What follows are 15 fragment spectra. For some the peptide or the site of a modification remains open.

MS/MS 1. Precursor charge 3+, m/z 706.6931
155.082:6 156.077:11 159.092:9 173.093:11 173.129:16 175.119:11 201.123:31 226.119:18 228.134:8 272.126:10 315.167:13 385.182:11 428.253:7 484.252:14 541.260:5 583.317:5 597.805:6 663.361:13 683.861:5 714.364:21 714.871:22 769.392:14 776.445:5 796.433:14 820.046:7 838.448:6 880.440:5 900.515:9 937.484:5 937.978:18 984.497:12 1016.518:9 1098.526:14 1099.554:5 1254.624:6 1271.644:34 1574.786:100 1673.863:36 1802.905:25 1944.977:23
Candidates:
- ATAAEVFGVPLEDVSGDQRR as its M+1 isotope (90%)
Elemental formula: C90H145N27O32 | Theoretical neutral mass: 2116.0549 Da | Bonds covered: 8 of 19 | Observed mass: 2117.057 Da (M+1 peak)
Peak identities: {"b2-H2O": 155.082, "b2": 173.093, "y1": 175.119, "b3-H2O": 226.119, "internal AAE": 272.126, "b4": 315.167, "y13 2+": 714.364, "y13 2+ isotope": 714.871, "y17 2+": 937.484, "y17 2+ isotope": 937.978, "y11": 1271.644, "y14": 1574.786, "y15": 1673.863, "y16": 1802.905, "y18": 1944.977}

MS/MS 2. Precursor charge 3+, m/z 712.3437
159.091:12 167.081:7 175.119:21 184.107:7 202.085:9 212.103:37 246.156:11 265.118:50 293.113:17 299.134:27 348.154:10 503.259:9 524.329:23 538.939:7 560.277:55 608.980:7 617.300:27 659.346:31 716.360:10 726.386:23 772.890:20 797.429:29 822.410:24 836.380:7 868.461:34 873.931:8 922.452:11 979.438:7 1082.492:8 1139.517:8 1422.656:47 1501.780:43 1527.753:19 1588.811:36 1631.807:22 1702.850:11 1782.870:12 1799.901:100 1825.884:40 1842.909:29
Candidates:
- YEPNSPYSASK[Carbamyl]AASDHLVR (35%)
Observed mass: 2134.009 Da
Peak identities: {"y1": 175.119, "a2": 265.118, "b2": 293.113, "internal PNS": 299.134, "internal SPY": 348.154, "y4": 524.329, "y6": 726.386, "y14 2+": 772.890, "y7": 797.429, "y8": 868.461, "y14-NH3": 1527.753, "y15": 1631.807, "y17-NH3": 1825.884, "y17": 1842.909}

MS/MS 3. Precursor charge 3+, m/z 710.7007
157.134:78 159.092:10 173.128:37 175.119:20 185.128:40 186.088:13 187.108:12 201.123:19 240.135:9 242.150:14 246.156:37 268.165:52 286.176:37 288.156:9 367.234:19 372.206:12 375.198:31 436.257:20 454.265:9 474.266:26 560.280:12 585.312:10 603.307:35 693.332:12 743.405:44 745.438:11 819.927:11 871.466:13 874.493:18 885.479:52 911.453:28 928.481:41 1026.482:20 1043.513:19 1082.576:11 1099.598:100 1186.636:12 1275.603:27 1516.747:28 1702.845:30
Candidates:
- AITVSVLQM[Oxidation]QDGPK[Carbamyl]EVEAR (90%)
Elemental formula: C89H152N26O32S | Theoretical neutral mass: 2129.0787 Da | Bonds covered: 10 of 18 | Observed mass: 2129.080 Da
Peak identities: {"a2": 157.134, "internal TV-CO": 173.128, "y1": 175.119, "b2": 185.128, "internal VS": 187.108, "internal TV": 201.123, "internal LQ": 242.150, "y2": 246.156, "b3-H2O": 268.165, "b3": 286.176, "internal TVS": 288.156, "b4-H2O": 367.234, "y3": 375.198, "b5-H2O": 454.265, "y4": 474.266, "y5": 603.307, "y7": 871.466, "y8-NH3": 911.453, "y8": 928.481, "y9-NH3": 1026.482, "y9": 1043.513}

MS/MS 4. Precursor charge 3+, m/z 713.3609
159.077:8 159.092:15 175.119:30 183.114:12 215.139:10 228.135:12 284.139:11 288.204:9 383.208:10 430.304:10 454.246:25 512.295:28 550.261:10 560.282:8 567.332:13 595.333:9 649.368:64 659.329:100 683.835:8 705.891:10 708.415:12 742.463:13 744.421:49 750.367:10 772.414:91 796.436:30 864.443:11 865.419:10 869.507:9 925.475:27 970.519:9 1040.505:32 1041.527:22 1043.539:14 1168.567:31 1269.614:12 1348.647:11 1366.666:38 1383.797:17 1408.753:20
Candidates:
- [Carbamidomethyl]-RGVAAM[Oxidation]LPTQDEFPYTIR (70%)
Observed mass: 2137.061 Da
Peak identities: {"y1": 175.119, "internal TI": 215.139, "internal GVA": 228.135, "y2": 288.204, "b5": 512.295, "b6-CH4SO": 595.333, "y5": 649.368, "b6": 659.329, "y11 2+": 683.835, "b7-CH4SO": 708.415, "a7": 744.421, "b7": 772.414, "y6": 796.436, "y7": 925.475, "b9": 970.519, "y8": 1040.505, "y9": 1168.567, "y10": 1269.614, "y11-H2O": 1348.647, "y11": 1366.666}

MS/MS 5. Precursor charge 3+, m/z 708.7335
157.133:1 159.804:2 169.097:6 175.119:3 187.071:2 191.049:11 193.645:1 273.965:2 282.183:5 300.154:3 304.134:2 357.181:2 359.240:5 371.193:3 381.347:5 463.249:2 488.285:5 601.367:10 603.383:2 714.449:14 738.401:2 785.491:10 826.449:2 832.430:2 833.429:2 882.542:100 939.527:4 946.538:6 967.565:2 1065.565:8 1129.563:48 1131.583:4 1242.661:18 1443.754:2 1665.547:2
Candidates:
- [Carbamyl]-M[Oxidation]IVRPVTSADLPALIELAR (90%)
Elemental formula: C93H162N26O28S | Theoretical neutral mass: 2123.1773 Da | Bonds covered: 10 of 18 | Observed mass: 2123.179 Da
Peak identities: {"internal PA": 169.097, "y1": 175.119, "internal AD": 187.071, "b1": 191.049, "internal LPA": 282.183, "internal ADL": 300.154, "b2": 304.134, "y3": 359.240, "b8-H2O 2+": 463.249, "y4": 488.285, "y5": 601.367, "y6": 714.449, "b6-NH3": 738.401, "y7": 785.491, "y8": 882.542, "y18 2+": 967.565, "b10-CH4SO": 1065.565, "b10": 1129.563, "b11": 1242.661}

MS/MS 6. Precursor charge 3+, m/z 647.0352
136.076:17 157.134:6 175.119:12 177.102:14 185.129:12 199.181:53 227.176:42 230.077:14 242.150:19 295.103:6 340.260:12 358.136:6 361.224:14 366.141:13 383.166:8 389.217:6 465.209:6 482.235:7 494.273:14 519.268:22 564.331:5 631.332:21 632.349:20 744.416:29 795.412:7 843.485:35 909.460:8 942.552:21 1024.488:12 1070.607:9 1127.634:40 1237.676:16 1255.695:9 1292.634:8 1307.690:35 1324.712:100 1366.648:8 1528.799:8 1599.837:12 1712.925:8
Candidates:
- IILAGFS[Dehydrated]QGGAVVLHTAFR (90%)
Elemental formula: C91H143N25O22 | Theoretical neutral mass: 1938.0840 Da | Bonds covered: 13 of 18 | Observed mass: 1938.084 Da
Peak identities: {"internal LA-CO": 157.134, "y1": 175.119, "internal LA": 185.129, "a2": 199.181, "b2": 227.176, "internal LAG": 242.150, "b3": 340.260, "internal LAGF": 389.217, "y4": 494.273, "y5": 631.332, "y6": 744.416, "y7": 843.485, "y8": 942.552, "y10": 1070.607, "y11": 1127.634, "y12-H2O": 1237.676, "y12": 1255.695, "y13-NH3": 1307.690, "y13": 1324.712, "y15": 1528.799, "y16": 1599.837, "y17": 1712.925}

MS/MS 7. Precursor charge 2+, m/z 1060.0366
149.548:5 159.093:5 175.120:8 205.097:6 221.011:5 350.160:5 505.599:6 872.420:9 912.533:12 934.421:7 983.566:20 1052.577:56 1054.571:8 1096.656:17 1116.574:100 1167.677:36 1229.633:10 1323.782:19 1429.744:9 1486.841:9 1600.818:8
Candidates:
- FGLEGGESLIPM[Oxidation]VDEIIQR (40%)
Observed mass: 2118.059 Da
Peak identities: {"y1": 175.120, "b2": 205.097, "b9-H2O": 872.420, "y9-CH4SO": 1052.577, "y9": 1116.574, "y10": 1229.633, "y12": 1429.744}

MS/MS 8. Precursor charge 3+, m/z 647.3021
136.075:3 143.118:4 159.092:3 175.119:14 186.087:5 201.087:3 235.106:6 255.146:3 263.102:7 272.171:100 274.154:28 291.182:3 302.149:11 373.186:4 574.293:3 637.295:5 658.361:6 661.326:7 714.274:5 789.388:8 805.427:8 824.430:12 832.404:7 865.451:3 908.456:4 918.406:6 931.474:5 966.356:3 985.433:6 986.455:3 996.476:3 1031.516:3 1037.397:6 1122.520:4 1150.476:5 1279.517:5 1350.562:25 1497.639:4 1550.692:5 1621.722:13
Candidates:
- K[Carbamyl]FAELADHPEWADDPR (35%)
Observed mass: 1938.884 Da
Peak identities: {"Imm-W": 159.092, "y1": 175.119, "internal AE": 201.087, "y2-NH3": 255.146, "y2": 272.171, "a2": 291.182, "b2-NH3": 302.149, "b3-NH3": 373.186, "internal PEWADD": 714.274, "y8": 985.433, "y13": 1550.692, "y14": 1621.722}

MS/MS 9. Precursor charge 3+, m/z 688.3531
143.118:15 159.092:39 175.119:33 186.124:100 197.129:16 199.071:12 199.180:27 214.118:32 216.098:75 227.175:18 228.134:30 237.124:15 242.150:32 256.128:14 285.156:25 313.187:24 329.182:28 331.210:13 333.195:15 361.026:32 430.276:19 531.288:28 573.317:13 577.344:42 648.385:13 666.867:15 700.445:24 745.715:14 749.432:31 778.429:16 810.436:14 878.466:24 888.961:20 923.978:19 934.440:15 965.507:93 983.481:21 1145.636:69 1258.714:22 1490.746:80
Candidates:
- LQAIAEEN[Deamidated]NLSETAFVVGR as its M+1 isotope (50%)
- LQAIAEENN[Deamidated]LSETAFVVGR as its M+1 isotope (40%)
Observed mass: 2062.037 Da (M+1 peak)
Peak identities for the leading candidate: {"y1": 175.119, "b2": 242.150, "b3": 313.187, "y3": 331.210, "y4": 430.276, "y10-NH3 2+": 531.288, "y5": 577.344, "y6": 648.385, "y7": 749.432, "y8": 878.466, "y9": 965.507}

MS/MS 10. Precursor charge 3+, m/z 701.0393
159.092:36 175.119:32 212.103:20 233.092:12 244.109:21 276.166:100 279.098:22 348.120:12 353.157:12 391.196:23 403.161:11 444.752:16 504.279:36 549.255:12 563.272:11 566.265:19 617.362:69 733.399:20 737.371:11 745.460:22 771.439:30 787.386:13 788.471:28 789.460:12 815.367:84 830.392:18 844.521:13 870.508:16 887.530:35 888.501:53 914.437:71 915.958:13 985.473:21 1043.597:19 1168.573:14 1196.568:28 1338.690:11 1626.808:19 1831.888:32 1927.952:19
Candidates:
- SQHYADLVAGTAVK[Carbamyl]LLDTR (90%)
Elemental formula: C91H149N27O30 | Theoretical neutral mass: 2100.0964 Da | Bonds covered: 10 of 18 | Observed mass: 2100.096 Da
Peak identities: {"y1": 175.119, "y2": 276.166, "b3": 353.157, "y3": 391.196, "y4": 504.279, "b11-H2O 2+": 563.272, "y5": 617.362, "y6-NH3": 771.439, "b7": 815.367, "y7-NH3": 870.508, "y7": 887.530, "b8": 914.437, "b9": 985.473, "b12-H2O": 1196.568}

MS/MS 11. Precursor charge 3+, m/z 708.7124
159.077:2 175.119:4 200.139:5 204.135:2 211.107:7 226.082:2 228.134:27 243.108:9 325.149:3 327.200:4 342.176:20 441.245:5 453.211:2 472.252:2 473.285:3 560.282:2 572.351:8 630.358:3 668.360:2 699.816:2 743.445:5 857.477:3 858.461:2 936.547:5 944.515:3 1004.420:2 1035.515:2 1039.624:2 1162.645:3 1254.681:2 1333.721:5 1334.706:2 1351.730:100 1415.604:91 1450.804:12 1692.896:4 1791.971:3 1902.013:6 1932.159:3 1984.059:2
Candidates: none found
Observed mass: 2123.115 Da

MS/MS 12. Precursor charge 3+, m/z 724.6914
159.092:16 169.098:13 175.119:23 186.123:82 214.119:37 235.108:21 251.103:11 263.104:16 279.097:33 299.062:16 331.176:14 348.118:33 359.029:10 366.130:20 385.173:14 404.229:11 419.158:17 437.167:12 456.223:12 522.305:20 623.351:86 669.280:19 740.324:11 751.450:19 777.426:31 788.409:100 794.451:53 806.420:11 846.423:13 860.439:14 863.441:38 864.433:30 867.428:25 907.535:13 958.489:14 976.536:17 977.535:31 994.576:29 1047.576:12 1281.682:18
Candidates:
- NVGEYNDVDTASIK[Carbamyl]TTVFR (40%)
Observed mass: 2171.052 Da
Peak identities: {"y1": 175.119, "a2": 186.123, "b2": 214.119, "y3-NH3": 404.229, "y4": 522.305, "y5": 623.351, "y6-NH3": 777.426, "y6": 794.451, "y7": 907.535, "y8-NH3": 977.535, "y8": 994.576, "y11": 1281.682}

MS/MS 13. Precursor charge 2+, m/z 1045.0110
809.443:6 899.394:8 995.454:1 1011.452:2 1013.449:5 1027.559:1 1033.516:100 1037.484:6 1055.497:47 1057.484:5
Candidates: not identified
Observed mass: 2088.007 Da

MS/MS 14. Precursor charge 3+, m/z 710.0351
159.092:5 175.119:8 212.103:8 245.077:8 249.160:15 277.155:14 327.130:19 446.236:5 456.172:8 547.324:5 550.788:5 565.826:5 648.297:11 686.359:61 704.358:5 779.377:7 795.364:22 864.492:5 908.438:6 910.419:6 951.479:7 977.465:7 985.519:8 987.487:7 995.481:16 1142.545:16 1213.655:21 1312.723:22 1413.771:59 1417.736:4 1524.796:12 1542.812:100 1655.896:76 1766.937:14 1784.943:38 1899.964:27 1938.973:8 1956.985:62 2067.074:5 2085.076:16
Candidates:
- [Carbamyl]-KGDELETVILSVDPERER (65%)
- K[Carbamyl]GDELETVILSVDPERER (25%)
Localization is not certain.
Observed mass: 2127.083 Da
Peak identities for the leading candidate: {"y1": 175.119, "b2-NH3": 212.103, "internal DE": 245.077, "b3-NH3": 327.130, "b4-NH3": 456.172, "y9 2+": 550.788, "y5": 686.359, "precursor-NH3 3+": 704.358, "y8": 987.487, "y10": 1213.655, "y11": 1312.723, "y12": 1413.771, "y13-H2O": 1524.796, "y13": 1542.812, "y14": 1655.896, "y15-H2O": 1766.937, "y15": 1784.943, "y16": 1899.964, "y17-H2O": 1938.973, "y17": 1956.985}

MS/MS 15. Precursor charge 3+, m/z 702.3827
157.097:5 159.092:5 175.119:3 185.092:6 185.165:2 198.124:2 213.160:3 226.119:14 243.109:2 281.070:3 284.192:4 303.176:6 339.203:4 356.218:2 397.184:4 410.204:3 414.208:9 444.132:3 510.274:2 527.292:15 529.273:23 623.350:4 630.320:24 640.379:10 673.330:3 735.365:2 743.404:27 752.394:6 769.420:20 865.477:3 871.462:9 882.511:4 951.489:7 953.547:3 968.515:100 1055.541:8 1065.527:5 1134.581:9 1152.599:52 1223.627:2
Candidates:
- NQK[Carbamyl]LIEIAPSPQLTPEQR (85%)
- [Carbamyl]-NQKLIEIAPSPQLTPEQR (5%)
Localization is not certain.
Elemental formula: C91H153N27O30 | Theoretical neutral mass: 2104.1277 Da | Bonds covered: 15 of 17 | Observed mass: 2104.126 Da
Peak identities for the leading candidate: {"internal PS-CO": 157.097, "y1": 175.119, "internal PS": 185.092, "internal PQ-CO": 198.124, "internal PQ": 226.119, "b2": 243.109, "y2": 303.176, "internal PQL": 339.203, "internal LIE": 356.218, "b3-NH3": 397.184, "internal PSPQ": 410.204, "b3": 414.208, "b4": 527.292, "y4": 529.273, "b5-NH3": 623.350, "y5": 630.320, "b5": 640.379, "y6": 743.404, "b6-NH3": 752.394, "b6": 769.420, "b7-NH3": 865.477, "y7": 871.462, "b7": 882.511, "y8-NH3": 951.489, "b8": 953.547, "y8": 968.515, "y9": 1055.541, "y10-H2O": 1134.581, "y10": 1152.599, "y11": 1223.627}

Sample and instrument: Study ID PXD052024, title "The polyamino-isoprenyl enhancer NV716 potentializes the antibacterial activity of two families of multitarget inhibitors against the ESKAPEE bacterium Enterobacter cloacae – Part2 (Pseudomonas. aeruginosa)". Sample origin: Pseudomonas aeruginosa BWHPSA046. Lysate (1 mg/mL) incubated with CyC32yne 200 µM or DMSO overnight; click reaction with desthiobiotin-PEG3-azide; acetone precipitation; streptavidin enrichment; in-gel trypsin digestion; nanoLC-MS/MS on Q Exactive Plus (HCD). Peptides were generated by digestion with trypsin. Data were collected on Q Exactive Plus. Note that fragments of known charge are reported as if singly charged.